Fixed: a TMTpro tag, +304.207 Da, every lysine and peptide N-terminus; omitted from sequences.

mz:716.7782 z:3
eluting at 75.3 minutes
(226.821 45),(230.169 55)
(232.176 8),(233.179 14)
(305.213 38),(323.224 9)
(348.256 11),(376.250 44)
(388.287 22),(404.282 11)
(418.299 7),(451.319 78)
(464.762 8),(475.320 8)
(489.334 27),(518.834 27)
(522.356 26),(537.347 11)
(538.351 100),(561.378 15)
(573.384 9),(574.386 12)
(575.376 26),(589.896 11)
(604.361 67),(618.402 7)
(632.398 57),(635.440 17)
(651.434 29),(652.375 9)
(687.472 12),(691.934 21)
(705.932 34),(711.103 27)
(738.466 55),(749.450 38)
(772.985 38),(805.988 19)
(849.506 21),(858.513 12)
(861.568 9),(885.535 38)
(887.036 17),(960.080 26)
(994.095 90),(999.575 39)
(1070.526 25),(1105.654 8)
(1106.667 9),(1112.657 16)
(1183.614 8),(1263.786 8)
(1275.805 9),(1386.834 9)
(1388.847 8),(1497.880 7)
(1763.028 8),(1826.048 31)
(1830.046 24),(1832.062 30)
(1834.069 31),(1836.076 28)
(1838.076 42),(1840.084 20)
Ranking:
  AIDKLNFSISK (0.99)
Modified residues: only the fixed ones
Calculated mass: 2147.3136 Da
Share of listed intensity explained: 53%
Bond coverage: 10 of 10
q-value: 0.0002
Source protein: ATP-binding protein of ABC transporter (gldA, Q6MP43)
Residues: 16-26
Species: Bdellovibrio bacteriovorus
Observed mass: 2147.313 Da
Stretches of unproven order: none
Fragment matches: y1 451.32; y2 538.35; y3 651.43; y4 738.47; y5 885.54; y6 999.58; y7 1112.66; y8++ 772.99; y10++ 887.04; b1 376.25; b2 489.33; b3 604.36; b4++ 518.83; b5++ 575.38; b6 1263.79; b6++ 632.40; b7++ 705.93; b8 1497.88; b8++ 749.45; b9++ 805.99; b10++ 849.51; a1 348.26; p-NH3+++ 711.10; intact tag 305.21

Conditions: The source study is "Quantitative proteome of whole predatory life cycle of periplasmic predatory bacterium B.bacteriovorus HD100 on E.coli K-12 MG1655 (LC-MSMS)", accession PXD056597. The biological material was derived from Bdellovibrio bacteriovorus HD100. Digestion enzyme: trypsin. What were the spectra measured on? Orbitrap Fusion Lumos.